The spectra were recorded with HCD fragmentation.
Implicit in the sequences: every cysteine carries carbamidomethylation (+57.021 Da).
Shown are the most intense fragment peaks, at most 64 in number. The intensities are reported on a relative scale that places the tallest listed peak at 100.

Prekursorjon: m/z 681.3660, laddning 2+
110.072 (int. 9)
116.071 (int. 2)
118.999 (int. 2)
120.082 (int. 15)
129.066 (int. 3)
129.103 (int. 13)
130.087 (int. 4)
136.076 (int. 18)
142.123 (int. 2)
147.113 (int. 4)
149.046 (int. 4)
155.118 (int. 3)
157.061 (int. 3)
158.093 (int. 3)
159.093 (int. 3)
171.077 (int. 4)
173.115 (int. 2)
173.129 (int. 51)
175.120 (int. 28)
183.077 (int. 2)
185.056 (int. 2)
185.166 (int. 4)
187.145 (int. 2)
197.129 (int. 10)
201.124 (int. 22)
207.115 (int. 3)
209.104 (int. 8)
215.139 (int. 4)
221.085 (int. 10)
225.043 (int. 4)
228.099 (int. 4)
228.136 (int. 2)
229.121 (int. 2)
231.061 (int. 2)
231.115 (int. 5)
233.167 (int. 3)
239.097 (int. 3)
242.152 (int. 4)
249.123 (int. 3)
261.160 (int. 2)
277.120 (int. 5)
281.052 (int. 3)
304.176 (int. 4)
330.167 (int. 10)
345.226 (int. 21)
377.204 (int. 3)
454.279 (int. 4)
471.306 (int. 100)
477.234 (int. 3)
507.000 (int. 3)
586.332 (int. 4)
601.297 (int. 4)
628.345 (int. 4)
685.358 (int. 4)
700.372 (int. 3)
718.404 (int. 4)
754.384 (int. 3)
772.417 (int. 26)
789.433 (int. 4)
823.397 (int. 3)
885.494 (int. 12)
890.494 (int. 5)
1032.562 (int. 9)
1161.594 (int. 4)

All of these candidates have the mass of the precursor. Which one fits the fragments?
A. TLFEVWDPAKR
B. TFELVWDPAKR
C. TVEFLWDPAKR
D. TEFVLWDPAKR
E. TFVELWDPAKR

Candidate C: TVEFLWDPAKR. The number of matched b and y ions is 5 for A, 5 for B, 10 for C, 6 for D and 7 for E.

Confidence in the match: firm, 99%
Interpreted peaks: 120.082 imm. F | 158.093 y1-NH3 | 159.093 imm. W | 173.129 a2 | 175.120 y1 | 201.124 b2 | 229.121 internal-VE | 233.167 internal-FL-CO | 249.123 internal-EF-CO | 261.160 internal-FL | 277.120 internal-EF | 330.167 b3 | 454.279 y4-NH3 | 471.306 y4 | 477.234 b4 | 586.332 y5 | 772.417 y6 | 885.494 y7 | 1032.562 y8 | 1161.594 y9